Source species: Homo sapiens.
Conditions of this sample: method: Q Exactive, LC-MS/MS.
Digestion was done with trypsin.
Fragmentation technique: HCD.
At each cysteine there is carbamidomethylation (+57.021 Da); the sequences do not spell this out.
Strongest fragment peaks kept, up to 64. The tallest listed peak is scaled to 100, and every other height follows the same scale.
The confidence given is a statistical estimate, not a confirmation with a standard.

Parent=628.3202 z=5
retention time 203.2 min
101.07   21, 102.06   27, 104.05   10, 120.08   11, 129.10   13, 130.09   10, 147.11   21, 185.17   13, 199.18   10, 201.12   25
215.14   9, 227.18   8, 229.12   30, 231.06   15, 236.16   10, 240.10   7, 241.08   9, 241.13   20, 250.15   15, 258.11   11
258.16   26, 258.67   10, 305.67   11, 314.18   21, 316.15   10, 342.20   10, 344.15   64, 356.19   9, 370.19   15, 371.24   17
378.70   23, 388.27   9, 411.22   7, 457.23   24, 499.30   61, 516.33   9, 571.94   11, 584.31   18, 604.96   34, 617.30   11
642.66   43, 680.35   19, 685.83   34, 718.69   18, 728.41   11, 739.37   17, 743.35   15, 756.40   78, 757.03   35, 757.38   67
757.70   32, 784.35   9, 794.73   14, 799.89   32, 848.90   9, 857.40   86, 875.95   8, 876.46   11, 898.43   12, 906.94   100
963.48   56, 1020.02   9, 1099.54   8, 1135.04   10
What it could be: {"TRLQQELDDLLVDLDHQRQSACNLEK": 0.99}
Modified residues: only the fixed ones; Theoretical neutral mass: 3136.5571 Da; Error: +2.4 ppm; Intensity explained: 83%; Species: Homo sapiens; Observed mass: 3136.565 Da; Order not fixed by the main ion series: T1-R2, Q17-E25
Peak annotations: 101.07 [Imm-Q] | 102.06 [Imm-E] | 129.10 [y1-H2O] | 130.09 [y1-NH3] | 147.11 [y1] | 199.18 [int(LL-CO)] | 201.12 [int(LD-CO)] | 227.18 [int(LL)] | 229.12 [int(LD)] | 231.06 [int(DD)] | 240.10 [int(QE-H2O)] | 241.13 [b2-NH3] | 250.15 [b4 2+] | 258.11 [int(QE)] | 258.16 [b2] | 305.67 [b5-NH3 2+] | 314.18 [b5 2+] | 342.20 [int(DLL)] | 344.15 [int(LDD)] | 370.19 [b6-NH3 2+] | 371.24 [b3] | 378.70 [b6 2+] | 457.23 [int(LDDL)] | 499.30 [b4] | 571.94 [y14 3+] | 604.96 [y15 3+] | 617.30 [y10 2+] | 642.66 [y16 3+] | 680.35 [y17 3+] | 685.83 [y11 2+] | 718.69 [y18 3+] | 728.41 [a6] | 739.37 [b6-NH3] | 743.35 [y12 2+] | 756.40 [b6] | 757.03 [y19 3+] | 794.73 [y20 3+] | 799.89 [y13 2+] | 848.90 [y14-NH3 2+] | 857.40 [y14 2+] | 875.95 [b15-NH3 2+] | 876.46 [b15-NH3 2+ M+1] | 898.43 [y15-NH3 2+] | 906.94 [y15 2+] | 963.48 [y16 2+] | 1020.02 [y17 2+] | 1099.54 [b9] | 1135.04 [y19 2+]